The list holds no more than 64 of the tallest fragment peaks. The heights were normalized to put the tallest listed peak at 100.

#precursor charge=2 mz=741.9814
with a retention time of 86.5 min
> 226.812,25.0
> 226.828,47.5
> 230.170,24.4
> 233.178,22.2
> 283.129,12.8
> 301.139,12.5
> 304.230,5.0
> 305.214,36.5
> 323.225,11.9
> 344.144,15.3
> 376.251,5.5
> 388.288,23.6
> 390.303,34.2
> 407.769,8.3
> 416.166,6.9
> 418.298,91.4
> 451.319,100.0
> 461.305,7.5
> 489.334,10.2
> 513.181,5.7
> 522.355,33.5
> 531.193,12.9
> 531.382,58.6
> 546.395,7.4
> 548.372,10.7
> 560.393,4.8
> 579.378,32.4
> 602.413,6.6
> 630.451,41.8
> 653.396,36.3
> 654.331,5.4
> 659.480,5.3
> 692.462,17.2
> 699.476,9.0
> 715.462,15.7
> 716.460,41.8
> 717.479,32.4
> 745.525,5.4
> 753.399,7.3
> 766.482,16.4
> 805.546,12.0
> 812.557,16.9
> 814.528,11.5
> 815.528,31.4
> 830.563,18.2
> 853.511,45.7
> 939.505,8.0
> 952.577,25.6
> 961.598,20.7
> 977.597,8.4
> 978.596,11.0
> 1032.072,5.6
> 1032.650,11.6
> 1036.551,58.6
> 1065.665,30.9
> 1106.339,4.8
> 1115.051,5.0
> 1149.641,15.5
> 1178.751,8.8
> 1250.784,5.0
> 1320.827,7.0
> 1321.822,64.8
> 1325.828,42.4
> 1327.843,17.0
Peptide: [+304.2071]-IIVSLMAK[+304.2071] (0.99)
Precursor error: -1.2 ppm
Backbone bonds with an ion: 7 of 7
Matched peaks: {"y1": 451.319, "b1": 418.298, "b2": 531.382, "y5": 853.511, "b3": 630.451, "tag ion": 305.214, "y3": 653.396, "a1": 390.303, "y2": 522.355, "b4": 717.479, "y7": 1065.665, "y6": 952.577, "b6": 961.598, "b5": 830.563, "b5-H2O": 812.557, "y4": 766.482, "b7": 1032.650, "b4-H2O": 699.476}
Probably mixed in: [+304.2071]-LALNVYVLPSVVNEVHR (3+), giving b2 489.334, y5 654.331, b4 716.460, y6 753.399, b5 815.528, y8 939.505, b6 978.596, y9 1036.551, y10 1149.641

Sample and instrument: Protein cleavage by trypsin. Instrument | Orbitrap Fusion Lumos.